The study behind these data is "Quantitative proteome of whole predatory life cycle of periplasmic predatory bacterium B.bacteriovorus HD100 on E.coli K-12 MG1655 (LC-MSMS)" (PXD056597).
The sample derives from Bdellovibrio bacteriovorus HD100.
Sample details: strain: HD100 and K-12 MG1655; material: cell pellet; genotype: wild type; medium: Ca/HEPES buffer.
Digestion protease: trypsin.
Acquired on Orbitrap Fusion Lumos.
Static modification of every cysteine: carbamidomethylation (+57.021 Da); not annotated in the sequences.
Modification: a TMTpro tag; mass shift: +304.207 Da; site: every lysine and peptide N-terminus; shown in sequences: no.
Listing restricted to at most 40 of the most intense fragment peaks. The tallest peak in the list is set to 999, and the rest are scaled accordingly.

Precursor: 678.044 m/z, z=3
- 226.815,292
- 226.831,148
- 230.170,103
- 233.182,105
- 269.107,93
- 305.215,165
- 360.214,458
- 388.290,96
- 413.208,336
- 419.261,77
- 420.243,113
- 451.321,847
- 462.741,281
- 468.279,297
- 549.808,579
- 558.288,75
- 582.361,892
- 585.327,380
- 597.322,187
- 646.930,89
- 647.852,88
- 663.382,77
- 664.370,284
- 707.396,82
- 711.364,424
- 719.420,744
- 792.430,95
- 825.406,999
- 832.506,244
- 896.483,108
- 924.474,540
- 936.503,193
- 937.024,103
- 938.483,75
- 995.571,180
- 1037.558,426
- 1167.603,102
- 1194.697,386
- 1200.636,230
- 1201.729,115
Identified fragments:
- y1, 451.32
- y2, 582.36
- y3, 719.42
- y3^2+, 360.21
- y4, 832.51
- y5, 995.57
- b1, 468.28
- b2, 597.32
- b3, 711.36
- b4, 825.41
- b5, 924.47
- b6, 1037.56
- a5, 896.48
- int. HM, 269.11
- tag ion, 305.22
Peptide call: YENNVLYIHMK
Posterior probability: 99%
Modifications: only the fixed ones | Share of listed intensity explained: 59% | Bond coverage: 10 of 10 | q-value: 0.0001 | From protein: NifU related protein (Bd2341, Q6MKP7) | Position in protein: 142-152 | Organism: Bdellovibrio bacteriovorus | Measured neutral mass: 2031.110 Da